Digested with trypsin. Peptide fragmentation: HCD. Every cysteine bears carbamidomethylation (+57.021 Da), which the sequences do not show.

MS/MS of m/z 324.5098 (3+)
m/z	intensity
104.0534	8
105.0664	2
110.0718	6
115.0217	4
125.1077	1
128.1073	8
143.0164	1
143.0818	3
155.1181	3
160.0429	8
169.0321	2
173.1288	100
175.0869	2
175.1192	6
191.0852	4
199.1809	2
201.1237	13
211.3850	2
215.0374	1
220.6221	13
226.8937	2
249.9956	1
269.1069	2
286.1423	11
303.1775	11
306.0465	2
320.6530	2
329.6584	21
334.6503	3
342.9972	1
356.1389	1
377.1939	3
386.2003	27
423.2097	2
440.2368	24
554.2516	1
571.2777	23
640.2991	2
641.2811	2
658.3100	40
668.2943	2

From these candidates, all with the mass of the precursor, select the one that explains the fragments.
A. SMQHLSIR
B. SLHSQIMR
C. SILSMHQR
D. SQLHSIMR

The answer is C.

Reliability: near certain, 99%
Labelled peaks: [(104.0534, "immonium M"), (110.0718, "immonium H"), (173.1288, "a2"), (175.1192, "y1"), (201.1237, "b2"), (220.6221, "y3++"), (269.1069, "internal MH"), (286.1423, "y4++"), (303.1775, "y2"), (320.6530, "y5-H2O++"), (329.6584, "y5++"), (356.1389, "internal SMH"), (377.1939, "y6-H2O++"), (386.2003, "y6++"), (423.2097, "y3-NH3"), (440.2368, "y3"), (554.2516, "y4-NH3"), (571.2777, "y4"), (640.2991, "y5-H2O"), (641.2811, "y5-NH3"), (658.3100, "y5")]